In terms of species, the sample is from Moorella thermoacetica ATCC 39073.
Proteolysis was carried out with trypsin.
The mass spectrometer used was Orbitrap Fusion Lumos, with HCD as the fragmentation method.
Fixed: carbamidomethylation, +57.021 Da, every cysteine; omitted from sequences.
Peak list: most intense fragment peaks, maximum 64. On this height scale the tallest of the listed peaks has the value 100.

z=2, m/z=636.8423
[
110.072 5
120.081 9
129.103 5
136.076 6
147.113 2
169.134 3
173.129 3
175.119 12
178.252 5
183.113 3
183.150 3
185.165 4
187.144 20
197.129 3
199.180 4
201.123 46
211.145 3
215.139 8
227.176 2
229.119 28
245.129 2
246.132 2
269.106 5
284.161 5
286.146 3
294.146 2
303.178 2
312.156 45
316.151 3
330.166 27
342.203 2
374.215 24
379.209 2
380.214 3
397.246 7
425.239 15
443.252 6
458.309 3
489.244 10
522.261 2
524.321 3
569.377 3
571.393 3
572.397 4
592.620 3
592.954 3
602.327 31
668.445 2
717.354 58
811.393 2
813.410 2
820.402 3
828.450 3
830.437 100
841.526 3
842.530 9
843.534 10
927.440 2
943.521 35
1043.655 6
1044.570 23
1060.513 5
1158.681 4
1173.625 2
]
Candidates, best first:
1) DLTILDLDAQR - very strong, 99%
Theoretical neutral mass: 1271.6721 Da; Error: -1.6 ppm; Backbone bonds with an ion: 9 of 10; From protein: PurM-like N-terminal domain-containing protein (Moth_0190, Q2RM14); Position in protein: 13-23; Observed mass: 1271.670 Da
Peak annotations: y1 = 175.119, int. LT-CO = 187.144, int. LT-H2O = 197.129, int. IL-CO = 199.180, a2 = 201.123, int. LT = 215.139, int. IL = 227.176, b2 = 229.119, y2 = 303.178, b3-H2O = 312.156, b3 = 330.166, int. ILD = 342.203, y3 = 374.215, b4-H2O = 425.239, b4 = 443.252, y4 = 489.244, y5 = 602.327, y6 = 717.354, y7-NH3 = 813.410, y7 = 830.437, y8 = 943.521, y9 = 1044.570
Another precursor seems to contribute: IDSLGNVIGIIR (2+, m/z 635.38): b3 = 316.151, y4 = 458.309, y5 = 571.393, y8 = 841.526